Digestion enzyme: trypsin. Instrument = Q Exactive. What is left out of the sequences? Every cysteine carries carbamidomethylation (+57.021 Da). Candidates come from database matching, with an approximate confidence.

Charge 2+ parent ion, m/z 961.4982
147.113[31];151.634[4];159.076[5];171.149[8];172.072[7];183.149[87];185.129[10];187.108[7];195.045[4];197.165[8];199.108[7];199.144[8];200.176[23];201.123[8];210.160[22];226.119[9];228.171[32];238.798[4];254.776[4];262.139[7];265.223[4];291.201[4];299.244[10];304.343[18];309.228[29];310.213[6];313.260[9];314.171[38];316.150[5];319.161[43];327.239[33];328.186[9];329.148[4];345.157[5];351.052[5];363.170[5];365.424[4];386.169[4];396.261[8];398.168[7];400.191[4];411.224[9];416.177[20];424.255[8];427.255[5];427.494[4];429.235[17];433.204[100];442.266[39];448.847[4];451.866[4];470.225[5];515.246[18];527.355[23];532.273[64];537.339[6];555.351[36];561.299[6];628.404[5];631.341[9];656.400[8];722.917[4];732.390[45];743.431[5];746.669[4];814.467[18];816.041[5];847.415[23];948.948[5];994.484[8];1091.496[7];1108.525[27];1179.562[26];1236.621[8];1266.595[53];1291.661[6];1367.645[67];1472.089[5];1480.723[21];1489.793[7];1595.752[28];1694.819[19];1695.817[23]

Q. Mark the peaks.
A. 147.113 is y1 | 159.076 is internal SA | 171.149 is internal VV-28 | 172.072 is internal NG | 199.144 is internal VV | 200.176 is a2 | 201.123 is internal TV | 210.160 is b2-18 | 228.171 is b2 | 262.139 is y2 | 299.244 is a3 | 309.228 is b3-18 | 310.213 is b3-17 | 314.171 is internal VVD | 316.150 is internal DTV | 319.161 is y3 | 327.239 is b3 | 328.186 is internal VDL | 386.169 is internal VNGD | 416.177 is y4-17 | 424.255 is b4-18 | 427.255 is internal VVDL | 429.235 is internal VDLT | 433.204 is y4 | 442.266 is b4 | 515.246 is y5-17 | 527.355 is a5 | 532.273 is y5 | 537.339 is b5-18 | 555.351 is b5 | 628.404 is a6 | 631.341 is y6 | 656.400 is b6 | 732.390 is y7 | 743.431 is b7 | 814.467 is b8 | 847.415 is y8 | 994.484 is y9 | 1091.496 is y10-17 | 1108.525 is y10 | 1179.562 is y11 | 1266.595 is y12 | 1291.661 is b12 | 1367.645 is y13 | 1480.723 is y14 | 1489.793 is b14 | 1595.752 is y15 | 1694.819 is y16 | 1695.817 is y16 iso1

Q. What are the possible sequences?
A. KVVDLTSANFDTVVNGDK
Confidence: 99%

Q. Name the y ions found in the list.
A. y1, y2, y3, y4, y5, y6, y7, y8, y9, y10, y11, y12, y13, y14, y15 and y16.

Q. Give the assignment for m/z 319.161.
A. The signal at m/z 319.161 corresponds to y3, namely the last 3 residues (GDK), charge 1+.

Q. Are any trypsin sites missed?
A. Yes, 1: after K1.